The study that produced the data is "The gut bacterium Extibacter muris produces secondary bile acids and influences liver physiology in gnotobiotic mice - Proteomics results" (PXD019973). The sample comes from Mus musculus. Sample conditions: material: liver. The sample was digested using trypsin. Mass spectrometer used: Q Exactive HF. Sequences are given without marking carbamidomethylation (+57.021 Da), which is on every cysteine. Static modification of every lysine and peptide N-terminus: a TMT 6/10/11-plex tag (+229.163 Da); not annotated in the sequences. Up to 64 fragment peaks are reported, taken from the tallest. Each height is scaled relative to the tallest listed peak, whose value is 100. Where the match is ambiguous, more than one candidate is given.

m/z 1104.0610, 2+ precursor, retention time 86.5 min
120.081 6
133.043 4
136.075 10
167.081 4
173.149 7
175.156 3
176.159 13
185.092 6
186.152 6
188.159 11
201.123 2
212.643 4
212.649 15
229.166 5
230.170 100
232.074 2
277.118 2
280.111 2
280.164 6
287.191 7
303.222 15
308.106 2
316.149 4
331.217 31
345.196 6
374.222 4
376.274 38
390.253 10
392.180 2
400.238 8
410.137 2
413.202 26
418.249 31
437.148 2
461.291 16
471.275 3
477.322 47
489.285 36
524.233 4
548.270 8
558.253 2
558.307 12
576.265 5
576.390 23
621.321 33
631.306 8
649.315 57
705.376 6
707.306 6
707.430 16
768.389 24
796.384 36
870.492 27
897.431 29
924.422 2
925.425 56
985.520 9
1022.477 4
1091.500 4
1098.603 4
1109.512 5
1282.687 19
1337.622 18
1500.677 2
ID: TSACFEPSLDYMVTK (99%)
Modifications: only the fixed ones; Theoretical neutral mass: 2206.1056 Da; Error: +0.8 ppm; Intensity explained: 87%; Cleavages seen: 14 of 14; From protein: Carbamoyl-phosphate synthase [ammonia], mitochondrial (Cps1, Q8C196); Protein's organism: Mus musculus; Order taken from the database: none
Annotation: 376.274: y1 | 477.322: y2 | 576.390: y3 | 707.430: y4 | 870.492: y5 | 985.520: y6 | 1098.603: y7 | 1282.687: y9 | 331.217: b1 | 418.249: b2 | 489.285: b3 | 649.315: b4 | 796.384: b5 | 925.425: b6 | 1022.477: b7 | 1109.512: b8 | 1337.622: b10 | 1500.677: b11 | 400.238: b2-H2O | 471.275: b3-H2O | 631.306: b4-H2O | 1091.500: b8-H2O | 303.222: a1 | 390.253: a2 | 461.291: a3 | 621.321: a4 | 768.389: a5 | 897.431: a6 | 167.081: int. PS-H2O | 185.092: int. PS | 201.123: int. SL | 232.074: int. AC | 277.118: int. FE | 280.111: int. CF-CO | 308.106: int. CF | 316.149: int. SLD | 392.180: int. LDY | 410.137: int. DYM | 413.202: int. PSLD | 437.148: int. CFE | 576.265: int. PSLDY | 707.306: int. PSLDYM | 120.081: F immonium | 133.043: C(cam) immonium | 136.075: Y immonium | 230.170: cleaved tag